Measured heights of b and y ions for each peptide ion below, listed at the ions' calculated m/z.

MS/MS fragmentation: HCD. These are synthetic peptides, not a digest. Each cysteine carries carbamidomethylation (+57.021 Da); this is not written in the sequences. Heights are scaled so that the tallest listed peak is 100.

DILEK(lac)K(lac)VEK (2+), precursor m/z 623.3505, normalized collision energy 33
147.113 18 y1
229.118 64 b2
276.155 17 y2
342.202 9 b3
375.224 19 y3
388.232 3 y5 2+
452.753 2 y6 2+
471.245 4 b4
509.295 16 y7 2+
575.340 36 y4
671.361 4 b5
775.456 67 y5
871.477 4 b6
904.499 90 y6
1017.583 100 y7

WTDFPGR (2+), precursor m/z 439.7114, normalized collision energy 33
175.119 55 y1
232.140 8 y2
238.634 2 y4 2+
288.134 4 b2
329.193 43 y3
476.262 100 y4
591.289 39 y5
692.336 45 y6

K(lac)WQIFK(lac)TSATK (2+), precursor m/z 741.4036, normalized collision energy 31
147.113 16 y1
248.160 13 y2
319.198 9 y3
387.203 100 b2
388.211 21 b5 2+
406.230 23 y4
427.735 2 y7 2+
488.269 6 b6 2+
507.277 44 y5
515.261 48 b3
548.306 3 y9 2+
582.308 1 b8 2+
628.345 12 b4
641.346 4 y10 2+
668.351 1 b10 2+
707.393 26 y6
775.414 3 b5
854.462 62 y7
967.546 48 y8
975.530 4 b6
1095.604 72 y9
1281.684 16 y10

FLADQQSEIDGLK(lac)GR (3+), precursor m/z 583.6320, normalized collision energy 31
175.119 25 y1
216.632 2 y3 2+
232.140 33 y2
261.160 39 b2
273.174 6 y4 2+
301.685 4 y5 2+
332.197 7 b3
359.198 1 y6 2+
432.257 61 y3
447.224 9 b4
545.341 13 y4
575.282 22 b5
602.362 72 y5
703.341 7 b6
717.389 100 y6
744.868 1 y13 2+
759.378 13 b13 2+
790.373 9 b7
801.410 1 y14 2+
830.473 43 y7
919.416 12 b8
959.516 9 y8
1032.500 1 b9
1046.548 9 y9
1204.548 3 b11

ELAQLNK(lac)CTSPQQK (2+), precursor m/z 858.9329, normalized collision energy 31
147.113 26 y1
243.134 36 b2
275.171 15 y2
314.171 5 b3
500.283 100 y4
555.314 16 b5
587.315 54 y5
669.357 16 b6
688.362 6 y6
1474.732 5 y12

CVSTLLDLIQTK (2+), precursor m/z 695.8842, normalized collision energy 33
147.113 10 y1
248.160 30 y2
260.106 63 b2
347.138 20 b3
376.219 34 y3
448.186 3 b4
489.303 24 y4
602.387 24 y5
717.414 30 y6
789.381 2 b7
830.498 52 y7
943.582 24 y8
1044.630 20 y9
1131.662 100 y10

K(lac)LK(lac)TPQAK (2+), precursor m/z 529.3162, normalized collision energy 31
147.113 52 y1
218.150 19 y2
314.207 21 b2
346.208 10 y3
429.258 12 y7 2+
443.261 61 y4
514.324 20 b3
544.309 38 y5
615.371 8 b4
744.425 100 y6
840.483 8 b6
857.509 23 y7

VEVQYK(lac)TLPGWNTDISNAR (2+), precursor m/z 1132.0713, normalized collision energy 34
175.119 10 y1
229.118 21 b2
328.187 6 b3
360.199 3 y3
447.231 13 y4
560.315 24 y5
675.342 3 y6
776.390 6 y7
890.433 7 y8
1076.512 4 y9
1133.533 7 y10
1230.586 100 y11
1343.670 13 y12
1444.718 21 y13
1644.834 9 y14
1807.897 5 y15

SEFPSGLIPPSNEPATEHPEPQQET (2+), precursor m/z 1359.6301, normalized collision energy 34
364.150 24 b3
602.278 58 y5
718.341 63 b7
828.373 46 y7
831.425 45 b8
944.421 100 y17 2+
1363.612 71 y12
1887.836 74 y17

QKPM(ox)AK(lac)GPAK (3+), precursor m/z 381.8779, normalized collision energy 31
147.113 70 y1
158.105 17 y3 2+
186.616 17 y4 2+
218.150 9 y2
286.674 9 y5 2+
315.203 18 y3
322.192 1 y6 2+
354.214 9 b3
372.224 100 y4
386.705 3 b6 2+
395.710 9 y7 2+
444.236 67 y8 2+
499.260 12 b9 2+
501.249 5 b4
508.284 19 y9 2+
572.286 91 b5
643.377 21 y6
772.402 1 b6
790.413 6 y7
887.466 9 y8

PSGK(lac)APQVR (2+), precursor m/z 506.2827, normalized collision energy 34
175.119 16 y1
185.092 15 b2
242.114 3 b3
250.153 1 y4 2+
274.187 2 y2
369.693 1 b7 2+
402.246 2 y3
414.240 5 y7 2+
442.230 10 b4
457.756 1 y8 2+
499.299 50 y4
513.267 7 b5
570.336 41 y5
610.320 1 b6
738.378 3 b7
770.452 11 y6
827.473 60 y7
837.446 3 b8
914.505 100 y8

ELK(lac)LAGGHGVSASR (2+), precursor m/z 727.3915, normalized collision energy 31
175.119 93 y1
243.134 9 b2
262.151 6 y2
414.210 7 y9 2+
420.220 19 y4
443.250 56 b3
449.728 20 y10 2+
506.270 7 y11 2+
519.289 5 y5
556.334 5 b4
576.310 27 y6
606.328 42 y12 2+
627.371 3 b5
662.870 6 y13 2+
713.369 16 y7
741.414 1 b7
770.390 17 y8
827.412 70 y9
878.473 2 b8
898.449 100 y10
935.495 5 b9
1011.533 69 y11
1034.563 3 b10
1211.649 19 y12
1279.664 1 b13
1324.733 2 y13

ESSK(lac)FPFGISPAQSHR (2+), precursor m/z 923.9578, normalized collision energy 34
175.119 41 y1
217.082 10 b2
695.358 20 y6
782.390 22 y7
952.496 21 y9
1196.617 100 y11
1343.686 15 y12